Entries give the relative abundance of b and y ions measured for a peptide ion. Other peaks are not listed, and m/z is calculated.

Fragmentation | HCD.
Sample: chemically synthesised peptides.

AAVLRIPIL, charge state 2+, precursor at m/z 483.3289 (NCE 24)
pk 724.508 1000 [y_6]
pk 361.240 860 [b_7(2+)]
pk 823.576 790 [y_7]
pk 624.419 660 [b_6]
pk 412.292 620 [y_7(2+)]
pk 834.556 590 [b_8]
pk 342.239 440 [y_3]
pk 611.424 370 [y_5]
pk 242.150 340 [b_3]
pk 143.081 330 [b_2]
pk 132.102 300 [y_1]
pk 417.782 210 [b_8(2+)]
pk 511.335 150 [b_5]
pk 312.713 90 [b_6(2+)]
pk 447.810 90 [y_8(2+)]
pk 455.323 90 [y_4]
pk 355.234 60 [b_4]
pk 894.614 60 [y_8]
pk 245.186 30 [y_2]
pk 721.472 20 [b_7]

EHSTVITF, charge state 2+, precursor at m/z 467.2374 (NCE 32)
pk 166.086 1000 [y_1]
pk 267.134 640 [y_2]
pk 554.257 490 [b_5]
pk 267.109 290 [b_2]
pk 455.188 210 [b_4]
pk 667.341 210 [b_6]
pk 354.141 160 [b_3]
pk 768.389 40 [b_7]

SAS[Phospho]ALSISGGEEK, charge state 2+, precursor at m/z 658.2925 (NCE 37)
pk 806.389 1000 [y_8]
pk 606.273 830 [y_6]
pk 919.473 320 [y_9]
pk 719.357 310 [y_7]
pk 519.241 300 [y_5]
pk 276.155 200 [y_2]
pk 159.076 180 [b_2]
pk 147.113 160 [y_1]
pk 462.219 110 [y_4]
pk 990.510 70 [y_10]
pk 326.075 60 [b_3]
pk 405.198 40 [y_3]

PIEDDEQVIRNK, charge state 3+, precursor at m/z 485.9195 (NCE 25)
pk 623.307 1000 [y_10(2+)]
pk 679.849 560 [y_11(2+)]
pk 530.341 230 [y_4]
pk 629.409 170 [y_5]
pk 211.144 160 [b_2]
pk 558.786 120 [y_9(2+)]
pk 570.241 120 [b_5]
pk 417.257 90 [y_3]
pk 443.759 90 [y_7(2+)]
pk 501.272 90 [y_8(2+)]
pk 699.283 90 [b_6]
pk 827.342 80 [b_7]
pk 757.468 70 [y_6]
pk 340.187 50 [b_3]
pk 455.214 50 [b_4]
pk 261.156 40 [y_2]
pk 379.238 40 [y_6(2+)]
pk 598.301 40 [b_10(2+)]
pk 655.323 40 [b_11(2+)]
pk 147.113 30 [y_1]
pk 265.674 30 [y_4(2+)]
pk 315.208 30 [y_5(2+)]
pk 886.510 30 [y_7]
pk 1116.564 20 [y_9]

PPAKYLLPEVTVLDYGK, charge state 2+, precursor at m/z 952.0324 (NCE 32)
pk 783.476 1000 [b_7]
pk 1120.589 840 [y_10]
pk 367.198 800 [y_3]
pk 394.245 660 [b_4]
pk 204.134 410 [y_2]
pk 482.225 400 [y_4]
pk 595.309 370 [y_5]
pk 670.392 370 [b_6]
pk 605.348 240 [b_11(2+)]
pk 1233.672 240 [y_11]
pk 768.937 200 [b_14(2+)]
pk 266.150 190 [b_3]
pk 557.308 180 [b_5]
pk 1346.757 150 [y_12]
pk 1108.640 140 [b_10]
pk 694.377 130 [y_6]
pk 795.425 130 [y_7]
pk 903.506 130 [y_16(2+)]
pk 1509.820 130 [y_13]
pk 147.113 120 [y_1]
pk 1536.867 110 [b_14]
pk 654.882 100 [b_12(2+)]
pk 195.113 90 [b_2]
pk 1308.756 90 [b_12]
pk 554.824 80 [b_10(2+)]
pk 894.493 80 [y_8]
pk 1009.572 70 [b_9]
pk 1209.688 70 [b_11]
pk 1421.840 60 [b_13]
pk 505.289 20 [b_9(2+)]
pk 819.461 20 [y_14(2+)]
pk 880.529 20 [b_8]
pk 1023.536 20 [y_9]
pk 1637.915 20 [y_14]
pk 1699.931 20 [b_15]
pk 711.424 10 [b_13(2+)]

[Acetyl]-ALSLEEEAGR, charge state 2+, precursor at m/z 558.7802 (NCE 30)
pk 690.305 1000 [y_6]
pk 890.421 600 [y_8]
pk 561.263 490 [y_5]
pk 803.389 490 [y_7]
pk 227.139 360 [b_2]
pk 314.171 230 [b_3]
pk 432.220 190 [y_4]
pk 175.119 170 [y_1]
pk 303.178 170 [y_3]
pk 232.140 130 [y_2]
pk 427.255 50 [b_4]
pk 402.198 40 [y_7(2+)]
pk 556.298 40 [b_5]
pk 1003.505 30 [y_9]
pk 445.714 20 [y_8(2+)]
pk 942.441 20 [b_9]
pk 345.656 10 [y_6(2+)]

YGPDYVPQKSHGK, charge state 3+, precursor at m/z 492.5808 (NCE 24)
pk 656.836 1000 [y_12(2+)]
pk 628.325 833 [y_11(2+)]
pk 781.432 273 [y_7]
pk 221.092 227 [b_2]
pk 391.219 182 [y_7(2+)]
pk 522.285 151 [y_9(2+)]
pk 579.799 136 [y_10(2+)]
pk 433.172 45 [b_4]
pk 440.754 45 [y_8(2+)]
pk 596.235 45 [b_5]
pk 204.134 30 [y_2]
pk 428.225 30 [y_4]
pk 556.320 30 [y_5]
pk 695.304 30 [b_6]
pk 880.500 15 [y_8]

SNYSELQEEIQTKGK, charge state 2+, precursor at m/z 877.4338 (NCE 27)
pk 1060.563 1000 [y_9]
pk 776.896 910 [y_13(2+)]
pk 932.505 760 [y_8]
pk 1173.647 730 [y_10]
pk 202.082 640 [b_2]
pk 204.134 560 [y_2]
pk 365.146 480 [b_3]
pk 695.365 480 [y_12(2+)]
pk 433.277 460 [y_4]
pk 803.462 460 [y_7]
pk 1389.722 460 [y_12]
pk 561.336 390 [y_5]
pk 1302.690 350 [y_11]
pk 674.420 310 [y_6]
pk 694.304 290 [b_6]
pk 332.229 240 [y_3]
pk 581.220 210 [b_5]
pk 1080.448 200 [b_9]
pk 452.178 190 [b_4]
pk 951.405 160 [b_8]
pk 822.363 140 [b_7]
pk 833.918 140 [y_14(2+)]
pk 1193.532 130 [b_10]
pk 651.849 110 [y_11(2+)]
pk 1552.785 50 [y_13]
pk 147.113 40 [y_1]
pk 587.327 40 [y_10(2+)]
pk 1321.591 40 [b_11]